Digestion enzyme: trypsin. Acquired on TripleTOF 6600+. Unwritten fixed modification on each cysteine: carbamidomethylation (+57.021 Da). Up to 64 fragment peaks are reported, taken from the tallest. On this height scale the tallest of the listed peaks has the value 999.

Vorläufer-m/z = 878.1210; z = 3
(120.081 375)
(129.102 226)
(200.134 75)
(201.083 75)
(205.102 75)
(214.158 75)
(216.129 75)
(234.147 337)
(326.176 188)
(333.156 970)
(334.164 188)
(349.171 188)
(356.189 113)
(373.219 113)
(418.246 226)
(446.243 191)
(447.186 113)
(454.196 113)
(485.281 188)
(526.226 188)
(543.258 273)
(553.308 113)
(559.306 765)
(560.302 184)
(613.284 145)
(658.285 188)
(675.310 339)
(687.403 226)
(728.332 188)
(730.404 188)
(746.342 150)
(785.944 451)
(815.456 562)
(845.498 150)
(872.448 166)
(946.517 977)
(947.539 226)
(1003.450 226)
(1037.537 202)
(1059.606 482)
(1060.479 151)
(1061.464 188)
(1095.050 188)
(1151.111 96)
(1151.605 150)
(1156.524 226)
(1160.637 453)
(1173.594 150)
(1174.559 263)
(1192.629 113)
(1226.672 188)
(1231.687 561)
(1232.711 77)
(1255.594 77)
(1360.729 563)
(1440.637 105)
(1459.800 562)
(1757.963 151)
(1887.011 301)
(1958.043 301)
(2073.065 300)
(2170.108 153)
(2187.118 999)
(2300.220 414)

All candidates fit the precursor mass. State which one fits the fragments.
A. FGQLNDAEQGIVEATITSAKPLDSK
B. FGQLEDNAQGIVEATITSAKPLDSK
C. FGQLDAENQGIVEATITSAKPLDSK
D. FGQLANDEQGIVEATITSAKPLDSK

A, that is, FGQLNDAEQGIVEATITSAKPLDSK. Matched b and y ions by option: 25 for A, 20 for B, 20 for C and 22 for D.

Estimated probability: 0.99
Fragment annotation:
mz,ion
2187.118,y21
946.517,y9
333.156,b3
559.306,y5
1360.729,y13
815.456,y16++
1459.800,y14
1231.687,y12
1059.606,y10
1160.637,y11
2300.220,y22
120.081,immonium F
675.310,b6
234.147,y2
1887.011,y18
1958.043,y19
2073.065,y20
543.258,b5-NH3
129.102,y1-H2O
418.246,a4
687.403,y6
1003.450,b9
1156.524,b11-NH3
1037.537,b20++
446.243,b4
730.404,y14++
349.171,y3
658.285,b6-NH3
728.332,b7-H2O
872.448,precursor-NH3+++
2170.108,y21-NH3
1060.479,b10
1757.963,y17
746.342,b7
1255.594,b12-NH3